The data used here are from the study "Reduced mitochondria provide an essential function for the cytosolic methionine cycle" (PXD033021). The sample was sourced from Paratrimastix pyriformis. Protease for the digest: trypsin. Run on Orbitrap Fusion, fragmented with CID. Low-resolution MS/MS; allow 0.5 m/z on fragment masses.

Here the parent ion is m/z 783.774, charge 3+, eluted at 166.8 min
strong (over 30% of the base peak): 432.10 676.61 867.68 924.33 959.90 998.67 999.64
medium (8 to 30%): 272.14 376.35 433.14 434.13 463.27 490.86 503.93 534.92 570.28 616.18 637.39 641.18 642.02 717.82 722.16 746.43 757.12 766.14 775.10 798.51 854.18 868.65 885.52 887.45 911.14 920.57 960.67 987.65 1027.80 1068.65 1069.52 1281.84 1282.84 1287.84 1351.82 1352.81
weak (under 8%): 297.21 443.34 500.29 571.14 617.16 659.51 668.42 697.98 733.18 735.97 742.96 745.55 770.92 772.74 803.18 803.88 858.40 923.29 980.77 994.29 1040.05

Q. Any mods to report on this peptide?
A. Yes, the peptide bears a TMT 6/10/11-plex tag on the N-terminus and carbamidomethylation on C17.

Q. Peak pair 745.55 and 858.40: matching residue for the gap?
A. Gap of 112.85 observed, consistent with residue mass 113.08 for leucine or isoleucine (L/I).

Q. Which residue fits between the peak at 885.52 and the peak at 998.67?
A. Measured gap 113.15 versus residue mass 113.08: a match to leucine or isoleucine (L/I).

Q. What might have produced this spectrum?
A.
1. (tmt)-VLQLDSLPDAPILELAC(cam)PR (99%)

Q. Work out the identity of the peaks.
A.
ion	m/z
y2	272.14
y3	432.10
y3 isotope	433.14
y9^2+	534.92
b3 or y10^2+	570.28
y5	616.18
y5 isotope	617.16
b10^2+	641.18
y12^2+	676.61
y13^2+	733.18
y6	745.55
b12^2+	746.43
b5	798.51
b13^2+	803.18
y7	858.40
b14^2+	867.68
b6	885.52
b15^2+	924.33
b16^2+	959.90
b7	998.67
b7 isotope	999.64
y9	1068.65
b10	1281.84
y12	1351.82

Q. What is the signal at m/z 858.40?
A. m/z: 858.40 | Ion: y7 | Description: the last 7 residues (LELACPR), charge 1+

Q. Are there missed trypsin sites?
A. No, none.